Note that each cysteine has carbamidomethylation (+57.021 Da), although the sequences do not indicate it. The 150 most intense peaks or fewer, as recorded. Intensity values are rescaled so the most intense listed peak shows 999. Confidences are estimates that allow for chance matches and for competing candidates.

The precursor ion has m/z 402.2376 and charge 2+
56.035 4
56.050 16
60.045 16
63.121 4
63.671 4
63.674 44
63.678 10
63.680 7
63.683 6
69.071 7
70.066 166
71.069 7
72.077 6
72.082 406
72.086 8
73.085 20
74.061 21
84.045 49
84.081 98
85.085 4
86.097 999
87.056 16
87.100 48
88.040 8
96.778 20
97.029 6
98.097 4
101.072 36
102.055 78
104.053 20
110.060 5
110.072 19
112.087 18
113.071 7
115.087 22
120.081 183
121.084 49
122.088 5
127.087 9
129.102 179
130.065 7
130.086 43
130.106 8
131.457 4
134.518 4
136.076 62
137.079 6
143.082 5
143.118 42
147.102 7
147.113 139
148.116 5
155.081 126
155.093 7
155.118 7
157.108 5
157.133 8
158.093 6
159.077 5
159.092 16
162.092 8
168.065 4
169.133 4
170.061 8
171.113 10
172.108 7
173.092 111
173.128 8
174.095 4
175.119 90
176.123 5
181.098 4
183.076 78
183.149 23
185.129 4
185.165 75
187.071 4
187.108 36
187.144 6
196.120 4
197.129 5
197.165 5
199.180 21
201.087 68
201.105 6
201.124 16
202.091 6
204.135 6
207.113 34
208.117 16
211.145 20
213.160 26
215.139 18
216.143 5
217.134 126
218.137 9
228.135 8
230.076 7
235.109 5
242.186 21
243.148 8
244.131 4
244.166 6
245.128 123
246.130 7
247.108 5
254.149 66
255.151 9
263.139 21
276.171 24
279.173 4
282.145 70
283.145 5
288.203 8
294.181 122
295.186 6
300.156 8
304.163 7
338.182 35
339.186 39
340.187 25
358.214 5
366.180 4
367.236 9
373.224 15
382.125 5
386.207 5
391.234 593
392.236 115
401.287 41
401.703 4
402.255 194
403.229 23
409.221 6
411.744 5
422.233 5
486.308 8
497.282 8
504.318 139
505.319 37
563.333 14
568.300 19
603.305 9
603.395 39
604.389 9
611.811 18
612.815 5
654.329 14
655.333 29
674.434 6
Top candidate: EAVLPFK
Assignment confidence: 0.99
Mods: none
Monoisotopic mass: 802.4589 Da
Mass error: +2.2 ppm
Explained intensity: 72%
Cleavages seen: 5 of 6
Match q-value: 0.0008
Measured neutral mass: 802.461 Da
Stretches of unproven order: E1-A2
Matched peaks:
  70.066 immonium P
  71.069 immonium P isotope
  72.082 immonium V
  73.085 immonium V isotope
  84.045 immonium E-H2O
  84.081 immonium K-NH3
  85.085 immonium K-NH3 isotope
  86.097 immonium L/I
  87.100 immonium L/I isotope
  102.055 a1
  120.081 immonium F
  121.084 immonium F isotope
  122.088 immonium F 2nd isotope
  129.102 y1-H2O
  130.086 y1-NH3
  130.106 y1-H2O isotope
  143.118 int AV-CO
  147.113 y1
  148.116 y1 isotope
  171.113 int AV
  173.092 a2
  174.095 a2 isotope
  183.076 b2-H2O
  183.149 int LP-CO
  185.165 int VL-CO
  201.087 b2
  202.091 b2 isotope
  211.145 int LP
  213.160 int VL
  217.134 int PF-CO
  218.137 int PF-CO isotope
  245.128 int PF
  246.130 int PF isotope
  276.171 y2-H2O
  282.145 b3-H2O
  283.145 b3-H2O isotope
  294.181 y2
  295.186 y2 isotope
  300.156 b3
  358.214 int LPF
  373.224 y3-H2O
  391.234 y3
  392.236 y3 isotope
  486.308 y4-H2O
  504.318 y4
  505.319 y4 isotope

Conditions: Protein digestion was performed with trypsin. Instrument: Q Exactive; fragmentation: HCD.